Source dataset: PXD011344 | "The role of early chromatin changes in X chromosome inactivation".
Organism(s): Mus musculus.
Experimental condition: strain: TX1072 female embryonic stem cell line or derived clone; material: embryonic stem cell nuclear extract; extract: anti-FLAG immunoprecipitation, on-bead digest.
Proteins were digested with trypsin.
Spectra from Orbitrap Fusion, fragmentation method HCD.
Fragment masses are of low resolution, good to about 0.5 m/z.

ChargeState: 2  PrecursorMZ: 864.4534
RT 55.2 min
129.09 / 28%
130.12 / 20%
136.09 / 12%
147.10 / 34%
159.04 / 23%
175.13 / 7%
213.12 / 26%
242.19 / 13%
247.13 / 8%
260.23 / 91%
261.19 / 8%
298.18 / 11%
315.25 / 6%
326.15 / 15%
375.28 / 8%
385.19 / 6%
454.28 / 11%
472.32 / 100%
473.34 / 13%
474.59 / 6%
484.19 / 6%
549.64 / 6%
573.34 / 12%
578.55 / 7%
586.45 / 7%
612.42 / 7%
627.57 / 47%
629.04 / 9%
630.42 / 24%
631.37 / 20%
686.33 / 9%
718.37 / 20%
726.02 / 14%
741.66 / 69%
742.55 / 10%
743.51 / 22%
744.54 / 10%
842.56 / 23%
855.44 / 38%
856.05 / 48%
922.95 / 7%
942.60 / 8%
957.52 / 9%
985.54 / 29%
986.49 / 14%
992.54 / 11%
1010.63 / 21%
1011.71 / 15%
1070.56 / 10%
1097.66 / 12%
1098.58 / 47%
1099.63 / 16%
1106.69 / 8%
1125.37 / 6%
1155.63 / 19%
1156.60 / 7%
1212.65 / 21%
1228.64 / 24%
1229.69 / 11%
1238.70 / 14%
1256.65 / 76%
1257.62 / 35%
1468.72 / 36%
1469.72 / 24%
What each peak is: y1-H2O at 129.09, y1 at 147.10, y2-H2O at 242.19, b2 at 247.13, y2 at 260.23, y3 at 375.28, y4-H2O at 454.28, y4 at 472.32, y4 isotope at 473.34, y5 at 573.34, b11²⁺ at 578.55, y6-H2O at 612.42, y12²⁺ at 627.57, b12²⁺ at 629.04, y6 at 630.42, b5 at 631.37, b6 at 718.37, y14²⁺ at 741.66, y7 at 743.51, y7 isotope at 744.54, precursor-H2O²⁺ at 855.44, a9 at 957.52, b9 at 985.54, b9 isotope at 986.49, y10-H2O at 992.54, y10 at 1010.63, y10 isotope at 1011.71, a10 at 1070.56, y11 at 1097.66, b10 at 1098.58, b10 isotope at 1099.63, b11 at 1155.63, b11 isotope at 1156.60, a12 at 1228.64, b12-H2O at 1238.70, b12 at 1256.65, b12 isotope at 1257.62, b14 at 1468.72, b14 isotope at 1469.72
Assignment: MDIDRSPGLLGTPDLK (prob. 99%)
Modifications: none; Formula: C74H126N20O25S; Calculated mass: 1726.8924 Da; Error: -0.1 ppm; Matched intensity: 76%; Measured neutral mass: 1726.892 Da; Stretches of unproven order: M1-D2, I3-D4, P7-L9